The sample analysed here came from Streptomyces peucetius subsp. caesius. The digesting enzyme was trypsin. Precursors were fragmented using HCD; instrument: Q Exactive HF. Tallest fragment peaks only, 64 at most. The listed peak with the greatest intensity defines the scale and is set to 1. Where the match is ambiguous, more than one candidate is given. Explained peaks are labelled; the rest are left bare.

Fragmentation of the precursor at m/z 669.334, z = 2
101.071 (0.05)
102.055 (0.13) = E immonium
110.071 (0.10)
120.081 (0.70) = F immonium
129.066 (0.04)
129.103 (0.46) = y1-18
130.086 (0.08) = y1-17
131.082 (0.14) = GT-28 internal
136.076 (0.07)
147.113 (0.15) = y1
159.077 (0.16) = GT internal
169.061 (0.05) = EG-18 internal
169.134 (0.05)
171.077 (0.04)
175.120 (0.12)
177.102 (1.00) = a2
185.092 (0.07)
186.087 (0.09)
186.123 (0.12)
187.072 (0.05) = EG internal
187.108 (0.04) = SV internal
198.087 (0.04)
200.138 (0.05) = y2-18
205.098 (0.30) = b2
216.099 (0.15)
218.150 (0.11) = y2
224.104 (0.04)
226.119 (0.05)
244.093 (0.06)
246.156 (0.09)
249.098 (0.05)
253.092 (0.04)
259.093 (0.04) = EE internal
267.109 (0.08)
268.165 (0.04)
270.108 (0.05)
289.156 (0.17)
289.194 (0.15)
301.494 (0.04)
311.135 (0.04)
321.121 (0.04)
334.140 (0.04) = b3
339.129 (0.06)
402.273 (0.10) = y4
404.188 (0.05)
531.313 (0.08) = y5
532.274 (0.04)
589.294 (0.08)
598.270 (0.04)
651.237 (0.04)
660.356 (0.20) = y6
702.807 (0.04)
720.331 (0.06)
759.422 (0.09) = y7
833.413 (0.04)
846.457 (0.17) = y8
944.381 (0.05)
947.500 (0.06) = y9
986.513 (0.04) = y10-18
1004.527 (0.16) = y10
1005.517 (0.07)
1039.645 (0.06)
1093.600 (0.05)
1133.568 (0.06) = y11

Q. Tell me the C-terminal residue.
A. K, lysine.

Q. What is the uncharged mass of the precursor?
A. 1336.653 Da [(m/z − 1.00728) × 2].

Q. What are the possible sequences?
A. GFEGTSVEEIAAK
Posterior probability: 99%
Alternative assignments: none